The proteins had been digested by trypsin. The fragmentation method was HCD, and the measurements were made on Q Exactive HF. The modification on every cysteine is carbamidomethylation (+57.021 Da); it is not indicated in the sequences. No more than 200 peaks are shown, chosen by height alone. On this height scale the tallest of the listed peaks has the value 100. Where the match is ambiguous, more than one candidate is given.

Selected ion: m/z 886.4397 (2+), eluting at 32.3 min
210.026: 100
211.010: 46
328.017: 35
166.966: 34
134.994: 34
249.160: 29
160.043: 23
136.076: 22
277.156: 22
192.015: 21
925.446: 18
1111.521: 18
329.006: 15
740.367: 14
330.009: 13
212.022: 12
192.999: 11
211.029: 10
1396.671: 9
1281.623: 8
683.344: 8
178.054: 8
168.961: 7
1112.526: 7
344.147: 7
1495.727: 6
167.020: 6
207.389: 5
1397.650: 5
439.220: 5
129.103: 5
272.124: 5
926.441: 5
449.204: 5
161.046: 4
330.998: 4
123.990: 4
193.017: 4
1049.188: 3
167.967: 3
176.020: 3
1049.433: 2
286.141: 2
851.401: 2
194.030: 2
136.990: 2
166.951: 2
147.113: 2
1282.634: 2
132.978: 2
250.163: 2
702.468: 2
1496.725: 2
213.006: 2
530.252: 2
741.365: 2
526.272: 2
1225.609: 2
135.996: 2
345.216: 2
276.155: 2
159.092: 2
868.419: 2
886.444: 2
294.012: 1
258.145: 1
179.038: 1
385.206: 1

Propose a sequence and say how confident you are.
YLVDGLWGQGPFYEK [99%]

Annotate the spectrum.
129.103 y1-H2O, 136.076 immonium Y, 147.113 y1, 159.092 immonium W, 249.160 a2, 250.163 a2 isotope, 258.145 y2-H2O, 272.124 int. VDG, 276.155 y2, 277.156 b2, 286.141 int. DGL, 439.220 y3, 530.252 b5-H2O, 683.344 y5, 740.367 y6, 741.365 y6 isotope, 851.401 y7-NH3, 868.419 y7, 886.444 parent²⁺, 925.446 y8, 926.441 y8 isotope, 1111.521 y9, 1112.526 y9 isotope, 1281.623 y11, 1282.634 y11 isotope, 1396.671 y12, 1495.727 y13, 1496.725 y13 isotope

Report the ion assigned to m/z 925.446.
The peak at m/z 925.446 belongs to y8, i.e. the last 8 residues (GQGPFYEK), charge 1+.

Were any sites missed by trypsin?
None were missed.